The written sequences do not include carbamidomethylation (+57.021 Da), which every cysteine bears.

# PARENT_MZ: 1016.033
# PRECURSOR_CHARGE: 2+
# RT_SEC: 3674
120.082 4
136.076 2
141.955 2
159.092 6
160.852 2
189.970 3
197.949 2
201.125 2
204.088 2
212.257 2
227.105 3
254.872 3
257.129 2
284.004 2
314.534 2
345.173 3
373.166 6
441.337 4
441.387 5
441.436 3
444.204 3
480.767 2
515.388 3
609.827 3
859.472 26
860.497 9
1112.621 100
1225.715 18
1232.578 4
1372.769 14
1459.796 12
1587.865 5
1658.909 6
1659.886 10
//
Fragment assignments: y8 859.472, y11 1112.621, y12 1225.715, y13 1372.769, y14 1459.796, y15 1587.865, y16 1658.909, b2 373.166, b3 444.204, a2 345.173, F immonium 120.082, W immonium 159.092
ID: WWAQSFLPGVPNVVAGFR
Estimated confidence: 0.90
Alternative assignments: n/a
Modified residues: none
Theoretical neutral mass: 2030.0527 Da
Intensity explained: 74%
Backbone bonds with an ion: 7 of 17
Protein: Decapping and exoribonuclease protein (DXO, O77932)
Taxon: Homo sapiens
Residues the ladder does not order: P8-V10, P11-R18

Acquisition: Organism of origin: Homo sapiens. For digestion, trypsin was used. Spectra were acquired by HCD fragmentation.